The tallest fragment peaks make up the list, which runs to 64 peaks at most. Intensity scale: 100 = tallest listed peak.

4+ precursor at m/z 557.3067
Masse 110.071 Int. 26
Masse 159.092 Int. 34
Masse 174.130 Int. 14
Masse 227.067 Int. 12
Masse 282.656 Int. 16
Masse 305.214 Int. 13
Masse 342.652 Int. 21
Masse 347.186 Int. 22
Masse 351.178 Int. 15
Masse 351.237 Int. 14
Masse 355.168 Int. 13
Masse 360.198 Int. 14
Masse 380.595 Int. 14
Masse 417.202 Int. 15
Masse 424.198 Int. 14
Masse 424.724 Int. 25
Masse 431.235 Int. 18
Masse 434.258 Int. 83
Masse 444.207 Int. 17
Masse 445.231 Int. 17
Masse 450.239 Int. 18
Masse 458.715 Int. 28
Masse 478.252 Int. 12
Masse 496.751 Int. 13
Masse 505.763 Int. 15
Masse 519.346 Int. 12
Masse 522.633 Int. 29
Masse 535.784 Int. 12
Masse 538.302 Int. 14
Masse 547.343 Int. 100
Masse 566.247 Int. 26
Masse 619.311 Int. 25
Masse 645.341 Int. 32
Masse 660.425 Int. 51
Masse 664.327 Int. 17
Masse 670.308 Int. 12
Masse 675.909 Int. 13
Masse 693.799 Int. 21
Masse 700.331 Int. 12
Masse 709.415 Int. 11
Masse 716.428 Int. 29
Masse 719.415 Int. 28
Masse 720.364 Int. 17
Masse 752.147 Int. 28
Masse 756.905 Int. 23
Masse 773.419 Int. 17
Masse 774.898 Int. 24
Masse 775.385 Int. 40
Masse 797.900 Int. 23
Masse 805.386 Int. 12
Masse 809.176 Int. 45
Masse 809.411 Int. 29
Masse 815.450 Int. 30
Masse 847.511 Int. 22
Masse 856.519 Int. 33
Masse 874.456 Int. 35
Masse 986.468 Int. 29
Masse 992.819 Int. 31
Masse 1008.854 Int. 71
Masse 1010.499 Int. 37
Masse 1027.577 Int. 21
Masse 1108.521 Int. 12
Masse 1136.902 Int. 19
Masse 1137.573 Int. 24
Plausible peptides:
#1 [+304.2071]-EIIQDVTLHDLDVANAR, probability 0.70
Precursor neutral mass: 2225.198 Da
Assignments: 360.198 is y3+, 431.235 is y4+, 645.341 is y6+, 1010.499 is y9+, 505.763 is y9++, 434.258 is b1+, 547.343 is b2+, 660.425 is b3+, 496.751 is y9-H2O++, 774.898 is y14-H2O++, 775.385 is y14-NH3++, 519.346 is a2+, 444.207 is int QDVT, 110.071 is imm H, 305.214 is whole tag

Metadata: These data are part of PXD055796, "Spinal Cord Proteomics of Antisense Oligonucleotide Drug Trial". In terms of species, the sample is from Homo sapiens. Experimental condition: run type: fraction series; material: spinal cord tissue; extract: high-pH reversed-phase peptide fraction; fraction: 60. The peptides result from digestion with trypsin. Instrument and fragmentation method: Orbitrap Astral, HCD.